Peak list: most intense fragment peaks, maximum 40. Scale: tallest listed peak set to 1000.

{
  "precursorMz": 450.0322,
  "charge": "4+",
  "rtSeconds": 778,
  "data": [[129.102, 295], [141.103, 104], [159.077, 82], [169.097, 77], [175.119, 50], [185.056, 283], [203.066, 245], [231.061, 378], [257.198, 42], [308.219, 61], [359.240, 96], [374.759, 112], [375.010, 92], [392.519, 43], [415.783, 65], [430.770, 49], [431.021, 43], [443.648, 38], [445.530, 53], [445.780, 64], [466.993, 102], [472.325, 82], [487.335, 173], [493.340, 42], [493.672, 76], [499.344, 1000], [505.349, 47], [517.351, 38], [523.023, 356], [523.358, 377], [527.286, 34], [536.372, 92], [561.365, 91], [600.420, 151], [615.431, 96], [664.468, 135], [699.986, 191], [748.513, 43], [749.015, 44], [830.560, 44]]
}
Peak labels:
141.10,internal AP-CO
169.10,internal AP
175.12,y1+
203.07,a2+
231.06,b2+
257.20,internal KK
308.22,y5++
359.24,y3+
374.76,y13++++
375.01,y13++++ isotope
392.52,y14++++
415.78,y7++
445.53,prec-H2O++++
445.78,prec-NH3++++
466.99,y12+++
472.33,y8++
487.34,y4+
499.34,y13+++
523.02,y14+++
523.36,y14+++ isotope
536.37,y9++
561.37,y15+++
600.42,y10++
615.43,y5+
664.47,y11++
699.99,y12++
748.51,y13++
749.02,y13++ isotope
830.56,y7+
First choice: DDAPAKKKLSKKKLAR (99%)
Modified residues: none
Backbone bonds with an ion: 13 of 15
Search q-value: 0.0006
Protein: Large ribosomal subunit protein uL22 (LOC113503318, A0A7E5WJV7)
Protein positions: 164-179
Organism: Trichoplusia ni
Specificity: one end was not made by the enzyme

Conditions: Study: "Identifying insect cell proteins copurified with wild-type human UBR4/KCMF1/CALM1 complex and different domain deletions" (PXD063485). The material is from Trichoplusia ni. Enzymatic digestion was performed using Asp-N. Measured on Orbitrap Exploris 480 (HCD).